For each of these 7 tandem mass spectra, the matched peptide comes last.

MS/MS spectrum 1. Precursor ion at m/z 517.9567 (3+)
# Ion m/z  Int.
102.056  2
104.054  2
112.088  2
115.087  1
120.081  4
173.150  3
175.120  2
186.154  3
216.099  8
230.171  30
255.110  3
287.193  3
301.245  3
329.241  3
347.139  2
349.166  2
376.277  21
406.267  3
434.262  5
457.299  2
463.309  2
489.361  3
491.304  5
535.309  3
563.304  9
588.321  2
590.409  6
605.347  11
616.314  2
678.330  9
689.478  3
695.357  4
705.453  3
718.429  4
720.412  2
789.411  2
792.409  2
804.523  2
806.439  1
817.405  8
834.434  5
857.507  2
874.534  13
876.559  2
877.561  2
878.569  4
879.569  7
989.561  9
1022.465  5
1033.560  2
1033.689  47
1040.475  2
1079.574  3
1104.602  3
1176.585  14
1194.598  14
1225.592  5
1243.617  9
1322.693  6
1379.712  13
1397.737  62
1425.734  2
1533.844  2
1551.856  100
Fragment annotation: y1 at 376.28; y2 at 491.30; y3 at 605.35; y4 at 718.43; y5 at 874.53; y6 at 989.56; b1 at 287.19; b2 at 434.26; b3 at 563.30; b4 at 678.33; b5 at 834.43; b8 at 1176.59; y3-NH3 at 588.32; y5-NH3 at 857.51; b5-NH3 at 817.41; a2 at 406.27; a3 at 535.31; a5 at 806.44; parent at 1551.86; imm E at 102.06; imm R-NH3 at 112.09; imm F at 120.08; whole tag at 230.17
Proposed sequence: [TMT6plex]-GFEDRINDK[TMT6plex], 99%
Intensity explained: 51% | Precursor neutral mass: 1550.848 Da | Residues whose order the peaks leave open: none

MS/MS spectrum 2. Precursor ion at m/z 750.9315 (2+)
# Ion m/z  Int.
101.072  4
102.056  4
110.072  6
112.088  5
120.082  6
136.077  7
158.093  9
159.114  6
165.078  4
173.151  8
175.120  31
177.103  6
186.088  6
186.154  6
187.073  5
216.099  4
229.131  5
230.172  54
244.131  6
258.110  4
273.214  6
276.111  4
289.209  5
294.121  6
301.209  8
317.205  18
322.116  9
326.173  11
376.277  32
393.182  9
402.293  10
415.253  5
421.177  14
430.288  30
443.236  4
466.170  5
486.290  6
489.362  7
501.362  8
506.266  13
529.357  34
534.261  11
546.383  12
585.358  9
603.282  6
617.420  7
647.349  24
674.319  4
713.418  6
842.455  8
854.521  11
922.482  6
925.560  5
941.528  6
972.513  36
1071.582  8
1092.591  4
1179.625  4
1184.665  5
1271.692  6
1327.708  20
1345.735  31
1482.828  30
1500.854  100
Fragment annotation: y1 at 175.12; y7 at 647.35; y10 at 972.51; y11 at 1071.58; b1 at 317.21; b2 at 430.29; b3 at 529.36; b6 at 854.52; b7 at 925.56; y1-NH3 at 158.09; y2-NH3 at 229.13; a1 at 289.21; a2 at 402.29; a3 at 501.36; parent at 1500.85; int TAA at 244.13; int DAA at 258.11; int PLD at 326.17; imm R-NH3 at 112.09; whole tag at 230.17
Proposed sequence: [TMT6plex]-SLVPLDAASTAAR, 99%
Intensity explained: 53% | Precursor neutral mass: 1499.848 Da | Residues whose order the peaks leave open: P4-D6, A8-A12

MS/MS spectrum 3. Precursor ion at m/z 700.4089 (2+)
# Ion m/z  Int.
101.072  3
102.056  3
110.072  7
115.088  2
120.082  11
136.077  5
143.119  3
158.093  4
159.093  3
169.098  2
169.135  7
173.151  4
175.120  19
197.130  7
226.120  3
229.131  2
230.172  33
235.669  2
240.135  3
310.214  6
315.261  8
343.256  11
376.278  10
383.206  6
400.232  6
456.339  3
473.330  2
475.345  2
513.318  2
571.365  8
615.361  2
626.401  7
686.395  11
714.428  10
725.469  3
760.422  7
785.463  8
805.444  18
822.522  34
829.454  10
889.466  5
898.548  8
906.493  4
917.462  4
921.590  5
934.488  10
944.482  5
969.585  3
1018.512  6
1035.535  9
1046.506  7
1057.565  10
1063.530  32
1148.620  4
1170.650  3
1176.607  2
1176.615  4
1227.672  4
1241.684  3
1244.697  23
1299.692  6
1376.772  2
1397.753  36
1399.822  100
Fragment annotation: y1 at 175.12; y6 at 615.36; y7 at 714.43; y8 at 829.45; y9 at 944.48; y10 at 1057.57; b1 at 343.26; b2 at 456.34; b3 at 571.37; b4 at 686.40; b5 at 785.46; b6 at 898.55; b7 at 969.59; y1-NH3 at 158.09; y2-NH3 at 229.13; a1 at 315.26; parent at 1399.82; whole tag at 230.17
Proposed sequence: [TMT6plex]-IIDDVLAANAR, 99%
Intensity explained: 43% | Precursor neutral mass: 1398.803 Da | Residues whose order the peaks leave open: A8-A10

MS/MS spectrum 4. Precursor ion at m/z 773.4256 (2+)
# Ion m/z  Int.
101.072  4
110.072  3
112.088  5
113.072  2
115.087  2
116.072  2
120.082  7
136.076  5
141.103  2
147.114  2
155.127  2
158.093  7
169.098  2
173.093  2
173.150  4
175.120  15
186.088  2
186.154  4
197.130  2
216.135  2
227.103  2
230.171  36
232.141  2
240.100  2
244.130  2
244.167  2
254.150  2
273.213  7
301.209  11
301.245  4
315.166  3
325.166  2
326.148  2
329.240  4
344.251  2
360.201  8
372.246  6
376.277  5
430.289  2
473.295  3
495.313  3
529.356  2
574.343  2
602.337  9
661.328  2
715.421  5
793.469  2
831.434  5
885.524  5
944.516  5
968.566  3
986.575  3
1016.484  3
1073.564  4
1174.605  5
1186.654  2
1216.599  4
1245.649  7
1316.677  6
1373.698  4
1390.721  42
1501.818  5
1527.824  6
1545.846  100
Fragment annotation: y1 at 175.12; y2 at 232.14; y3 at 360.20; y6 at 661.33; y8 at 831.43; y9 at 944.52; y10 at 1073.56; y11 at 1174.61; y12 at 1245.65; b1 at 301.21; b2 at 372.25; b3 at 473.30; b4 at 602.34; b5 at 715.42; b7 at 885.52; b8 at 986.58; b10 at 1186.65; y1-NH3 at 158.09; b8-H2O at 968.57; a1 at 273.21; a2 at 344.25; a4 at 574.34; parent at 1545.85; imm Q at 101.07; imm R-NH3 at 112.09; whole tag at 230.17
Proposed sequence: [TMT6plex]-AATELGLTAEQGR, 99%
Intensity explained: 64% | Precursor neutral mass: 1544.837 Da | Residues whose order the peaks leave open: G6-L7, A9-E10

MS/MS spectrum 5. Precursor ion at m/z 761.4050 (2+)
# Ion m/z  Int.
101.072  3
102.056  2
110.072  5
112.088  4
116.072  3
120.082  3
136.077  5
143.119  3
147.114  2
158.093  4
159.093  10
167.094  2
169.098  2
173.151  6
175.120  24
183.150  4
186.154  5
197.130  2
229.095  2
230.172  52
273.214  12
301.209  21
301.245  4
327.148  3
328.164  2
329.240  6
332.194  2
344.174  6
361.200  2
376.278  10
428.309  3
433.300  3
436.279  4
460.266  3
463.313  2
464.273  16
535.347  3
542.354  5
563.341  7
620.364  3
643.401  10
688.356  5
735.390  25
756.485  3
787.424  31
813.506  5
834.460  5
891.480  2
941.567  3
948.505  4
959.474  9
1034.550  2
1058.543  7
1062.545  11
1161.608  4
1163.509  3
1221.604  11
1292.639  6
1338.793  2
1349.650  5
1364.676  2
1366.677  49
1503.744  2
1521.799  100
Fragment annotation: y1 at 175.12; y2 at 361.20; y3 at 460.27; y6 at 688.36; y7 at 787.42; y9 at 959.47; y10 at 1058.54; y11 at 1221.60; b1 at 301.21; b2 at 464.27; b3 at 563.34; b4 at 620.36; b5 at 735.39; b6 at 834.46; b7 at 891.48; b8 at 948.51; b9 at 1062.55; b10 at 1161.61; y1-NH3 at 158.09; y2-NH3 at 344.17; a1 at 273.21; a2 at 436.28; a3 at 535.35; a9 at 1034.55; parent at 1521.80; int GGN at 229.10; int VGGN at 328.16; imm R-NH3 at 112.09; imm Y at 136.08; imm W at 159.09; whole tag at 230.17
Proposed sequence: [TMT6plex]-AYVGDVGGNVWR, 99%
Intensity explained: 70% | Precursor neutral mass: 1520.795 Da | Residues whose order the peaks leave open: none

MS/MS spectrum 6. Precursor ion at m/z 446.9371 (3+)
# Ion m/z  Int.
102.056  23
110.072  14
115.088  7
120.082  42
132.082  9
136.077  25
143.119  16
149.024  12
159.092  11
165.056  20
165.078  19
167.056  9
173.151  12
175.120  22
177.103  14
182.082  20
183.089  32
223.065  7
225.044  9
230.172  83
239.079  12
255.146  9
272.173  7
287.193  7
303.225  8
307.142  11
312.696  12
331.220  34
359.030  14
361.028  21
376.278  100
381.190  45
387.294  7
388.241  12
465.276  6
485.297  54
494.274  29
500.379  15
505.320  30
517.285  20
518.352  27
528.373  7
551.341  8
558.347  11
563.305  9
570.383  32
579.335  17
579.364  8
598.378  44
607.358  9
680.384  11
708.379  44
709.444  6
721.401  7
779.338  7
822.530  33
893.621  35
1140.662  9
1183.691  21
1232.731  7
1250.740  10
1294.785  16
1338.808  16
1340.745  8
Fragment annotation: y1 at 376.28; y3 at 518.35; b1 at 331.22; b3 at 579.34; b4 at 708.38; a1 at 303.23; a3 at 551.34; a4 at 680.38; parent at 1338.81; imm E at 102.06; imm F at 120.08; whole tag at 230.17
Proposed sequence: [TMT6plex]-TTFEIAAK[TMT6plex], 90%
Intensity explained: 33% | Precursor neutral mass: 1337.789 Da | Residues whose order the peaks leave open: T2-F3

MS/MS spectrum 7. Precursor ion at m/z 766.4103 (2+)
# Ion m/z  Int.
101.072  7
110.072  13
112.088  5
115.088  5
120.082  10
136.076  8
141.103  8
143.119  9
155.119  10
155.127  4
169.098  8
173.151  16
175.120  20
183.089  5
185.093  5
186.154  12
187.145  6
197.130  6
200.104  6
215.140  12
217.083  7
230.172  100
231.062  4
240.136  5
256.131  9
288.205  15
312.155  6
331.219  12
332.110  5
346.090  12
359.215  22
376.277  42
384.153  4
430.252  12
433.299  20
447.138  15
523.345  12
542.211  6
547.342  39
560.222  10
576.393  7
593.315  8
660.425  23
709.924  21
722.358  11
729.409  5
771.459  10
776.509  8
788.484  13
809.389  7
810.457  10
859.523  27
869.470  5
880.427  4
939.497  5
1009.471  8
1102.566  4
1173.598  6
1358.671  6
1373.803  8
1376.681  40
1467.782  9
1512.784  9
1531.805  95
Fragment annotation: y1 at 376.28; y2 at 523.35; y5 at 810.46; y6 at 939.50; y7 at 1102.57; y8 at 1173.60; b1 at 359.22; b2 at 430.25; b3 at 593.32; b4 at 722.36; b5 at 809.39; b6 at 880.43; b7 at 1009.47; a1 at 331.22; parent at 1531.81; imm F at 120.08; imm Y at 136.08; whole tag at 230.17
Proposed sequence: [TMT6plex]-EAYESAEFK[TMT6plex], 90%
Intensity explained: 43% | Precursor neutral mass: 1530.806 Da | Residues whose order the peaks leave open: none

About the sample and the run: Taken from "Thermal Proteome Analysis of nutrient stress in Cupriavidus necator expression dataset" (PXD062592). This one is from Cupriavidus necator H16. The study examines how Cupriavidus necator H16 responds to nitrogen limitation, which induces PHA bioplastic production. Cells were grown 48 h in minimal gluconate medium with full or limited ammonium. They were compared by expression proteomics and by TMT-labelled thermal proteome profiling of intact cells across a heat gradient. The enzyme used for digestion was trypsin. Spectrometer: Q Exactive. The peak lists were processed by MaxQuant, which moves fragments of known charge to their 1+ m/z.